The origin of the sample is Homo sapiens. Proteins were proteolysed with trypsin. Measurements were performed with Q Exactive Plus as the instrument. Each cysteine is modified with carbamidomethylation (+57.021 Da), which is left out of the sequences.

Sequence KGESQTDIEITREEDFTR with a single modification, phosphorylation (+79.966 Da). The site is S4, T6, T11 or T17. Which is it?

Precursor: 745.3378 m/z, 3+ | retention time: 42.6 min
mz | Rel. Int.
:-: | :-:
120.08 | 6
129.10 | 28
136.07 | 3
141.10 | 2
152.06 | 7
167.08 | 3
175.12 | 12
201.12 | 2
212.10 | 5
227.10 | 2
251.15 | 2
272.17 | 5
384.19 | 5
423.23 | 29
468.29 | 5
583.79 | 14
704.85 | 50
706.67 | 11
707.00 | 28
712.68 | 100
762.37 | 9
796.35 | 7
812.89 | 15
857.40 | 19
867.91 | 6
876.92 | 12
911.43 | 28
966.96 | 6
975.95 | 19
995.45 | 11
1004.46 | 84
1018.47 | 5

Fits S4, not T6: y13 2+ at 812.89 and y14 2+ at 876.92. Fits S4, not T11: y9 2+ at 583.79, y11 2+ at 704.85 and y13 2+ at 812.89. The ion evidence from y3 at 423.23, y11 2+ at 704.85 and y13 2+ at 812.89 matches a modified S4 and not a modification on T17. The modification lies on S4, hence KGES[Phospho]QTDIEITREEDFTR.

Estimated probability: 98%
Fragment annotation:
  120.08 Imm-F
  175.12 y1
  384.19 b4-H3PO4
  423.23 y3
  583.79 y9 2+
  704.85 y11 2+
  712.68 parent-H3PO4 3+
  762.37 y12 2+
  796.35 y6
  812.89 y13 2+
  857.40 b15-H3PO4 2+
  867.91 y14-H2O 2+
  876.92 y14 2+
  911.43 y15-H3PO4 2+
  975.95 y16-H3PO4 2+
  1004.46 y17-H3PO4 2+